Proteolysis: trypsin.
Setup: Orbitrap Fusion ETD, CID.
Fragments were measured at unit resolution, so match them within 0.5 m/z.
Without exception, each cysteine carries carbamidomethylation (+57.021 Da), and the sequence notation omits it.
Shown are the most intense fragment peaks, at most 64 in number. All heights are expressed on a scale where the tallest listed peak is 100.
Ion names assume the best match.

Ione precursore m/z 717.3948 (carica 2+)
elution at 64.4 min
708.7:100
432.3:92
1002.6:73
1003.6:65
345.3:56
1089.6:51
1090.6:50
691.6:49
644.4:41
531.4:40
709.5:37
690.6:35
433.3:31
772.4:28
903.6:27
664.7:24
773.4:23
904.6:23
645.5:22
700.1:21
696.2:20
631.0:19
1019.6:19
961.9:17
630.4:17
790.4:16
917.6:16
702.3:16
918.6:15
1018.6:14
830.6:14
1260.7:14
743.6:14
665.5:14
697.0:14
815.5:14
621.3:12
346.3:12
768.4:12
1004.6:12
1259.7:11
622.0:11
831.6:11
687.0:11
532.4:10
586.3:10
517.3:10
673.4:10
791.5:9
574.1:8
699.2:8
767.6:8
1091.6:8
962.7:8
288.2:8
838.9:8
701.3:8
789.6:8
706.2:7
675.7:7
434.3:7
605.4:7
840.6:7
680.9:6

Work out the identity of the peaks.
{"345.3": "y3 +GLR", "432.3": "y4 +S", "531.4": "y5 +V", "644.4": "y6 +L", "743.6": "y7 +V", "830.6": "y8 +S", "917.6": "y9 +S", "1018.6": "y10 +T", "574.1": "y11^2 +Q", "517.3": "b4", "790.4": "b7 +SSV", "903.6": "b8 +L", "1002.6": "b9 +V", "1089.6": "b10 +S", "586.3": "b5-18", "673.4": "b6-18", "772.4": "b7-18", "1259.7": "b12 or y12", "708.7": "prec-18^2", "433.3": "y4 M+1", "532.4": "y5 M+1", "645.5": "y6 M+1", "791.5": "b7 M+1"}

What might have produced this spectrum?
1. [+43.0058]-MLQTSSVLVSGLR (probable)

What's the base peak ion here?
At m/z 708.7 the ion is prec-18^2, which denotes the whole peptide after loss of water.

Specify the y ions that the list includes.
y3, y4, y5, y6, y7, y8, y9, y10 and y11.

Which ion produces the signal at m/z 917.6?
The peak at m/z 917.6 is the ion y9, which here means the last 9 residues (SSVLVSGLR), charge 1+.

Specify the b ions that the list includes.
b4, b7, b8, b9 and b10.